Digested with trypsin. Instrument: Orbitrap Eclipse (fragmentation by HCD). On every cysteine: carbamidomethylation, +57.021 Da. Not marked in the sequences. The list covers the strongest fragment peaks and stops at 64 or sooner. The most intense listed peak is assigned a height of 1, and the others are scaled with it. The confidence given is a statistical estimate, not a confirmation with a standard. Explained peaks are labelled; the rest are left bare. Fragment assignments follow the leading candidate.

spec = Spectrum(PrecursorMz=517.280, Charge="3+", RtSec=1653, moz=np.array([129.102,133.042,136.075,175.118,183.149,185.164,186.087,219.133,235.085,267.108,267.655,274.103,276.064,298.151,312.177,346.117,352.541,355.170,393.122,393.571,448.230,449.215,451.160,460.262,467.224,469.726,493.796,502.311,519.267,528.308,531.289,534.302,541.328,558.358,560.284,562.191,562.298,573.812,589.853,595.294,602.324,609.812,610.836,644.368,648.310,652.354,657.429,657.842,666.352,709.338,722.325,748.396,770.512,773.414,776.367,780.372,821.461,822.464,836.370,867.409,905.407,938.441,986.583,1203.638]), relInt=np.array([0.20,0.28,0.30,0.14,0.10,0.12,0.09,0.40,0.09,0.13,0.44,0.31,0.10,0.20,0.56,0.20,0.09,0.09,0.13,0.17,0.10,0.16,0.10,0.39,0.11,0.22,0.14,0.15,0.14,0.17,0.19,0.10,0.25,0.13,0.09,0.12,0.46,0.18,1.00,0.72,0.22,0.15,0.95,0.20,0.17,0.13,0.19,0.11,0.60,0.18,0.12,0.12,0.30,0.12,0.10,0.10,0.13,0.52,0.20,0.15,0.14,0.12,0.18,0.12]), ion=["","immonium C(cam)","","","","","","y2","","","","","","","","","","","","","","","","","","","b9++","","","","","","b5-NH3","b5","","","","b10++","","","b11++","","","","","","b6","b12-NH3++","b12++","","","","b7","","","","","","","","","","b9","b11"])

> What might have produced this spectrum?
TSKKIVITDCGQLS
Estimated confidence: confident
Alternative assignments: none